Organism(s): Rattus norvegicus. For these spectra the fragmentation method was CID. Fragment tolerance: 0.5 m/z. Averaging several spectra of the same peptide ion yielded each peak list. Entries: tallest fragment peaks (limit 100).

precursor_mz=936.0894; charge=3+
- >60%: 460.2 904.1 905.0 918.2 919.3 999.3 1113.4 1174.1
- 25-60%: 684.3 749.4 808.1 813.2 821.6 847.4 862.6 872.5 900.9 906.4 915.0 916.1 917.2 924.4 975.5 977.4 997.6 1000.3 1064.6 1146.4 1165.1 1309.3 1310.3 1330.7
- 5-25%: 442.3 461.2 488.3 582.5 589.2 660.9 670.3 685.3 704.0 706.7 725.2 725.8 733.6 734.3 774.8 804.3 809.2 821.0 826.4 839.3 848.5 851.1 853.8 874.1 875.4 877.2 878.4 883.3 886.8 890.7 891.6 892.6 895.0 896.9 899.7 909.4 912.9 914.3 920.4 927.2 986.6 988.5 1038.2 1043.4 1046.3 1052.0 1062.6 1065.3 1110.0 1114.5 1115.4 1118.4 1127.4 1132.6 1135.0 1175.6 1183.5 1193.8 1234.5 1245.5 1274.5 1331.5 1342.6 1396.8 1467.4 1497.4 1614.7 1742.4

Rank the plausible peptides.
LQAELEEGENPVSAFQSDGTDEPESK
Estimated confidence: near certain
Also possible: none in contention

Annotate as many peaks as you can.
y4	460.2
y4 13C	461.2
y5	589.2
y12^2	670.3
b6	684.3
b14^2	734.3
y14^2	749.4
b15^2	808.1
b7	813.2
y16^2	847.4
y17^2	904.1
y9	977.4
y19^2	997.6
b9	999.3
b9 13C	1000.3
y10-18	1046.3
b20^2	1052.0
y10	1064.6
b10	1113.4
b10 13C	1114.5
b22-18^2	1165.1
b22^2	1174.1
b25^2	1330.7
y14	1497.4
b15	1614.7

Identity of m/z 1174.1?
That's b22^2 at m/z 1174.1, in other words the first 22 residues (LQAELEEGENPVSAFQSDGTDE), charge 2+.

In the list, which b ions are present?
b6, b7, b9, b10, b14, b15, b20, b22 and b25.